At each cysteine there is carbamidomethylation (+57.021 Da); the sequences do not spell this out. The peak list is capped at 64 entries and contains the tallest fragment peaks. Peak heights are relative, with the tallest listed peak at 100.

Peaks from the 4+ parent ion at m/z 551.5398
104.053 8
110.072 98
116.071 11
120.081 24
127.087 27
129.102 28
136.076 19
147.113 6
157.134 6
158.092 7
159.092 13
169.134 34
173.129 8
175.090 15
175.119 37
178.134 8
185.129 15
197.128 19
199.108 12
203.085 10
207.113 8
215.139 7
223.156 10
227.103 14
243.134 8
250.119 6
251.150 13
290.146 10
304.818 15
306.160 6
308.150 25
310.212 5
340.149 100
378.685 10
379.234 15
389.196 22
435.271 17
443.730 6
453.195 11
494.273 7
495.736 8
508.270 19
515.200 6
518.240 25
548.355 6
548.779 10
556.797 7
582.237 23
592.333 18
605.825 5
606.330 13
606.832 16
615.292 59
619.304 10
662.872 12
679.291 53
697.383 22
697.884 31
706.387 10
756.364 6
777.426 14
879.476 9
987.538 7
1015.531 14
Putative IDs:
#1 IAIHLNDTHPVLSIPEM[+15.9949]MR [80%]
#2 IAIHLNDTHPVLSIPEMM[+15.9949]R [20%]
These differ only in where the modification sits.
Species: Escherichia coli
Observed mass: 2202.130 Da
Peak annotations (best match): 175.119 [y1 +R] | 306.160 [y2 +M] | 453.195 [y3 +M[+15.9949]] | 227.103 [y3^2] | 582.237 [y4 +E] | 679.291 [y5 +P] | 340.149 [y5^2] | 185.129 [b2 +IA] | 435.271 [b4 +IH] | 548.355 [b5 +L] | 777.426 [b7 +ND] | 1015.531 [b9 +TH] | 508.270 [b9^2] | 556.797 [b10^2 +P] | 606.330 [b11^2 +V] | 662.872 [b12^2 +L] | 706.387 [b13^2 +S] | 158.092 [y1-NH3] | 389.196 [y3-CH4SO] | 518.240 [y4-CH4SO] | 615.292 [y5-CH4SO] | 308.150 [y5-CH4SO^2] | 697.383 [b13-H2O^2] | 157.134 [a2] | 987.538 [a9] | 169.134 [int. PV-CO] | 197.128 [int. PV] | 223.156 [int. IH-CO] | 251.150 [int. IH] | 310.212 [int. PVL] | 104.053 [imm M] | 110.072 [imm H] | 606.832 [b11^2 iso1] | 697.884 [b13-H2O^2 iso1]

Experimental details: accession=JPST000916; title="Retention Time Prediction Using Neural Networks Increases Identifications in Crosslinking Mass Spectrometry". organism=Escherichia coli. The sample: strain: K-12 BW25113; material: cell lysate (soluble high molecular weight proteome); treatment: crosslinked with disuccinimidyl suberate; extract: SEC fractions pooled, SCX and hSAX fractionation; fraction: SCX 18, hSAX 10. The digesting enzyme was trypsin. For these measurements the instrument was Q Exactive.